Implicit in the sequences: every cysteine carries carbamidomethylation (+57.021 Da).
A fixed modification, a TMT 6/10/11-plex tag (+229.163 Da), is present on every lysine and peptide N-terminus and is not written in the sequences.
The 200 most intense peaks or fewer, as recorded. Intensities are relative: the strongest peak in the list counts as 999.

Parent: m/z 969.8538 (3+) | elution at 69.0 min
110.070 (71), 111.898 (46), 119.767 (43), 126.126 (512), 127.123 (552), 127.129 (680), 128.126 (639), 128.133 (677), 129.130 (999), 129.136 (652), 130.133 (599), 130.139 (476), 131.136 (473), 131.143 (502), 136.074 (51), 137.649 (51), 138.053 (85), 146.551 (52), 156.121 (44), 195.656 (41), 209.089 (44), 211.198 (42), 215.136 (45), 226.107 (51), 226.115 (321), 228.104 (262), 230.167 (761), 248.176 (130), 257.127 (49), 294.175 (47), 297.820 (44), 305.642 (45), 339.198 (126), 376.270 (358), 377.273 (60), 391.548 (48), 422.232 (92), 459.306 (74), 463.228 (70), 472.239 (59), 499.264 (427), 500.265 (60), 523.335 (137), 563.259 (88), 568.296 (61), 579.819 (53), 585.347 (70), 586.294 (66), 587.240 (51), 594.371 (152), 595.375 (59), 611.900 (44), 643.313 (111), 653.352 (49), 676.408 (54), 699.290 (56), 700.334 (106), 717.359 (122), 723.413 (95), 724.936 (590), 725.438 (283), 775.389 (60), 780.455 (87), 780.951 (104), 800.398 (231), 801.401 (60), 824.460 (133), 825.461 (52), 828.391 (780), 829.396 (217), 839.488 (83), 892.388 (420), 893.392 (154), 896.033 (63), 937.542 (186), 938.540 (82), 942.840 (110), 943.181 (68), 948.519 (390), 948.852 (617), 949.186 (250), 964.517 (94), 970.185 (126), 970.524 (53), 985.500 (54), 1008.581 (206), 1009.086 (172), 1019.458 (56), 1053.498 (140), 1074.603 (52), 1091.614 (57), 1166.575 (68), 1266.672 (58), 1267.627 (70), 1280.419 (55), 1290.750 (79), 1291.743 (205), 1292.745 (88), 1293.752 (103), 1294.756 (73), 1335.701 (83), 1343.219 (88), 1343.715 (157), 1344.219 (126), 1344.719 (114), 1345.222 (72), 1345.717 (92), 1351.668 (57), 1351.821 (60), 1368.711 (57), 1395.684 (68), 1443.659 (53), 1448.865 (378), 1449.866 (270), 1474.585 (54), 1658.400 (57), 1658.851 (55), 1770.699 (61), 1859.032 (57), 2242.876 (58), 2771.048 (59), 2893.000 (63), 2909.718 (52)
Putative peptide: M(ox)ADSGGQPQLTQPGKLTEAFK [firm]
Mods: oxidation on M1 | Elemental formula: C119[13C]12H214N29[15N]3O39S | Theoretical neutral mass: 2906.5780 Da | Bonds covered: 12 of 20 | Species: Mus musculus
Peak assignments:
126.13  reporter
127.12  reporter
127.13  reporter
128.13  reporter
128.13  reporter
129.13  reporter
129.14  reporter
130.13  reporter
130.14  reporter
131.14  reporter
131.14  reporter
230.17  tag ion
339.20  int(PQL)
376.27  y1
377.27  y1+i
499.26  b3-64
500.27  b3-64+i
523.34  y2
563.26  b3
568.30  int(PQLTQ)
586.29  b4-64
594.37  y3
595.38  y3+i
643.31  b5-64
676.41  y8(2+)
700.33  b6-64
723.41  y4
724.94  y9(2+)
725.44  y9(2+)+i
780.46  y10-17(2+)
780.95  y10-17(2+)+i
824.46  y5
825.46  y5+i
828.39  b7-64
829.40  b7-64+i
839.49  y11(2+)
892.39  b7
893.39  b7+i
896.03  y12(2+)
937.54  y6
938.54  y6+i
948.52  parent-64(3+)
948.85  parent-64(3+)+i
949.19  parent-64(3+)+2i
1008.58  y14(2+)
1009.09  y14(2+)+i
1053.50  b9-64
1166.58  b10-64
1267.63  b11-64
1351.82  y8
1395.68  b12-64
1448.87  y9
1449.87  y9+i

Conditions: The origin of the sample is Mus musculus. Recorded for this sample: run type: fraction series; material: striatum; mixed conditions: vehicle + L-dopa and sitagliptin + L-dopa; fraction: fraction 11. The proteins were cleaved with trypsin. Setup: Orbitrap Exploris 240, HCD.